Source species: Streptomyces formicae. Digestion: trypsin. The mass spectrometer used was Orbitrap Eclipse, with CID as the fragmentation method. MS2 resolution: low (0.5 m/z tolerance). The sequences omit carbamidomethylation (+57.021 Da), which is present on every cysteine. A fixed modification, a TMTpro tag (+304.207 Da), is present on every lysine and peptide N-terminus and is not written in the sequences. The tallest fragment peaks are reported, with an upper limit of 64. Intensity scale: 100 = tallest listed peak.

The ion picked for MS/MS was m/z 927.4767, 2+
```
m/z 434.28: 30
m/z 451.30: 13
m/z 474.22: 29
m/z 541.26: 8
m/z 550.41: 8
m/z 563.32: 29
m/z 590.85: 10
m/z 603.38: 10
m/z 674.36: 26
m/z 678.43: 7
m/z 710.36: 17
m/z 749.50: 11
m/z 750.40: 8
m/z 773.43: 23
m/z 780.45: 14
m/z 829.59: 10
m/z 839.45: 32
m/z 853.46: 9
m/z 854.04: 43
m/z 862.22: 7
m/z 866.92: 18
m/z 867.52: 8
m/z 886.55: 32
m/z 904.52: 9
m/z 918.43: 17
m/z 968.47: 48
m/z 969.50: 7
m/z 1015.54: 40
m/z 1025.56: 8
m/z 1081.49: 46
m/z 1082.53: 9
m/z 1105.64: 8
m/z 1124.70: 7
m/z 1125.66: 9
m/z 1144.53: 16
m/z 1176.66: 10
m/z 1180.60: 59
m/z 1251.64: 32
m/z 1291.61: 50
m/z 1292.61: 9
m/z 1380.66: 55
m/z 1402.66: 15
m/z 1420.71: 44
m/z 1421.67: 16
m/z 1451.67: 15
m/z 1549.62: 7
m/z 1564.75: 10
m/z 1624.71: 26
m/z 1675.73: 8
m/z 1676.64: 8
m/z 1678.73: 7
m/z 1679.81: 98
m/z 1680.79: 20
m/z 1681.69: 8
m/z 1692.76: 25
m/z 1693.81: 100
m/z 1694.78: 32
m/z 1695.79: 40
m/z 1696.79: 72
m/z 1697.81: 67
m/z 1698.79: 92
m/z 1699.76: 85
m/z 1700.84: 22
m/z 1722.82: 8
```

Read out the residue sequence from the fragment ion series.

Converting the precursor at m/z 927.4767 (2+) to neutral mass gives 1852.939 Da.

y ladder, starting at 19.018 for water plus a proton, read from the C-terminus:
y(n) 474.22: +455.20 = a stretch of undetermined residues
y(n) 603.38: +129.16 = E
y(n) 674.36: +70.98 = A
y(n) 773.43: +99.07 = V
y(n) 886.55: +113.12 = L/I
y(n) 1015.54: +128.99 = E
y(n) 1144.53: +128.99 = E
y(n) 1291.61: +147.08 = F
y(n) 1420.71: +129.10 = E
Whole peptide (MH+) minus the last y ion: 433.24 = E with the terminal +304.21

b series, N-terminal residue first, counted from a proton (1.007):
b1 434.28: +433.27 = E with the terminal +304.21
b2 563.32: +129.04 = E
b3 710.36: +147.04 = F
b4 839.45: +129.09 = E
b5 968.47: +129.02 = E
b6 1081.49: +113.02 = L/I
b7 1180.60: +99.11 = V
b8 1251.64: +71.04 = A
b9 1380.66: +129.02 = E
b10 1451.67: +71.01 = A
b11 1564.75: +113.08 = L/I
b12 1679.81: +115.06 = D
Between the last b ion and the whole peptide (MH+ - H2O): 156.13 = R

The peptide assignment is EEFEELVAEALDR, for which the calculated mass is 1852.938 Da. The steps do not tell L from I, so the letters chosen there are not shown by the ladders.

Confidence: 99%
Explained peaks: 434.28 -> b1, 474.22 -> y4, 563.32 -> b2, 603.38 -> y5, 674.36 -> y6, 710.36 -> b3, 773.43 -> y7, 839.45 -> b4, 886.55 -> y8, 918.43 -> parent-H2O++, 968.47 -> b5, 969.50 -> b5 isotope, 1015.54 -> y9, 1081.49 -> b6, 1082.53 -> b6 isotope, 1144.53 -> y10, 1180.60 -> b7, 1251.64 -> b8, 1291.61 -> y11, 1292.61 -> y11 isotope, 1380.66 -> b9, 1402.66 -> y12-H2O, 1420.71 -> y12, 1421.67 -> y12 isotope, 1451.67 -> b10, 1564.75 -> b11, 1679.81 -> b12, 1680.79 -> b12 isotope